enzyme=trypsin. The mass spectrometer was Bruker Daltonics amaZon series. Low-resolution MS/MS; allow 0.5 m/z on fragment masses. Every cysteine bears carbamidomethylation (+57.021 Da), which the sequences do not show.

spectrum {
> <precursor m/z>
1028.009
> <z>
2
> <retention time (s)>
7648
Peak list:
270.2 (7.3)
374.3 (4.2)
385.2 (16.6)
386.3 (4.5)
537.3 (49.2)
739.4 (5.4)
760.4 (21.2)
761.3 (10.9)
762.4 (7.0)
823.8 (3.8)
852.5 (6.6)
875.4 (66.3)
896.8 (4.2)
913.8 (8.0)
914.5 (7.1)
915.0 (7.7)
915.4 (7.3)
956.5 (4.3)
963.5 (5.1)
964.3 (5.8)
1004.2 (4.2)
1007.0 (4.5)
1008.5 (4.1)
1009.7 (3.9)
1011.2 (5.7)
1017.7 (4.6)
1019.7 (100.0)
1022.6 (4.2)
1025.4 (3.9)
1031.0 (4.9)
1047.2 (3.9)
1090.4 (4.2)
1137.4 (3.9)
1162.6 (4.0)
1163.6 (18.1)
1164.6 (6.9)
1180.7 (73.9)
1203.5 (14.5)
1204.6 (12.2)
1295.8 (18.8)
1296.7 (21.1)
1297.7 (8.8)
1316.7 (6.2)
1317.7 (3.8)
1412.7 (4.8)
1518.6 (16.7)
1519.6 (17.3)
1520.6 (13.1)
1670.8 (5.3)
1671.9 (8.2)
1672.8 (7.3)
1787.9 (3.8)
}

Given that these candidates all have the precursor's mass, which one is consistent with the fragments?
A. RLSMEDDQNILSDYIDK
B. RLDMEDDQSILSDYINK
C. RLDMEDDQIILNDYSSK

RLDMEDDQSILSDYINK, choice B.

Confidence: secure
Fragment assignments:
1180.7: y(10)
875.4: b(7)
537.3: y(4)
760.4: b(6)
1295.8: y(11)
1163.6: y(10)-NH3
1519.6: b(13) 13C
1518.6: b(13)
385.2: b(3)
1203.5: b(10)
1204.6: b(10) 13C
761.3: b(6) 13C
270.2: b(2)
1164.6: y(10)-NH3 13C
852.5: y(7)
1316.7: b(11)
739.4: y(6)
1670.8: y(14)
386.3: b(3) 13C
374.3: y(3)
1090.4: b(9)
1162.6: y(10)-H2O
1317.7: b(11) 13C